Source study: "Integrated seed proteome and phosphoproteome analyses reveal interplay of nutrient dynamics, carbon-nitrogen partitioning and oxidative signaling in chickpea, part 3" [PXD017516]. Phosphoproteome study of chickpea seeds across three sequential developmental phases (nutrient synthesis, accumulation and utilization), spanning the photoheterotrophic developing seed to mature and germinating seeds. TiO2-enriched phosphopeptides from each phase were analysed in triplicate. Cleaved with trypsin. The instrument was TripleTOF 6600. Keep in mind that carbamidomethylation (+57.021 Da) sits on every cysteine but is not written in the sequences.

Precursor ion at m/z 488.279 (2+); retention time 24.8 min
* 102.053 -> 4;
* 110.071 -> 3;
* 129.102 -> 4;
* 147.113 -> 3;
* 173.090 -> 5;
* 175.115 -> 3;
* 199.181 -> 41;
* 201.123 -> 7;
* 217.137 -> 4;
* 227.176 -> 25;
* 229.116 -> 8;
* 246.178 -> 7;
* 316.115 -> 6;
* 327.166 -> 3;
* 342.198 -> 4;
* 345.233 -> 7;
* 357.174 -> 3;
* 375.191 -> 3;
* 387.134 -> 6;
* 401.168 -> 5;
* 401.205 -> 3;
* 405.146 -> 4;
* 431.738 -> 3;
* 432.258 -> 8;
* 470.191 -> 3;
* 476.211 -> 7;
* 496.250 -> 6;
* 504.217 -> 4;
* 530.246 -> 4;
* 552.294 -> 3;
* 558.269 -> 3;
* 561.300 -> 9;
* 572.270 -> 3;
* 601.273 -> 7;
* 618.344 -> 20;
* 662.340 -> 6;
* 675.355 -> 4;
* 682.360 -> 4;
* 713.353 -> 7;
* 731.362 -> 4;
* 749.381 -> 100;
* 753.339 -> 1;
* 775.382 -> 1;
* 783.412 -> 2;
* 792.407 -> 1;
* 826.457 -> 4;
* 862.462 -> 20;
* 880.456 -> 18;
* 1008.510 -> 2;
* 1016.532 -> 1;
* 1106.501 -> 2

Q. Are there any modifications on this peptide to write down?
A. Nope.

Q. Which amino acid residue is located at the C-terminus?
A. Lysine (K)

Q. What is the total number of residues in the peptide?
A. The peptide is 9 residues long.

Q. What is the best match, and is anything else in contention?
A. ILMGTDVVK, probable, 95%

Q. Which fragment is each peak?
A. 147.113 y1 | 246.178 y2 | 618.344 y6 | 749.381 y7 | 375.191 y7++ | 862.462 y8 | 431.738 y8++ | 227.176 b2 | 129.102 y1-H2O | 731.362 y7-H2O | 199.181 a2

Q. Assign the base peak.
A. The peak at m/z 749.381 is y7: the last 7 residues (MGTDVVK), charge 1+.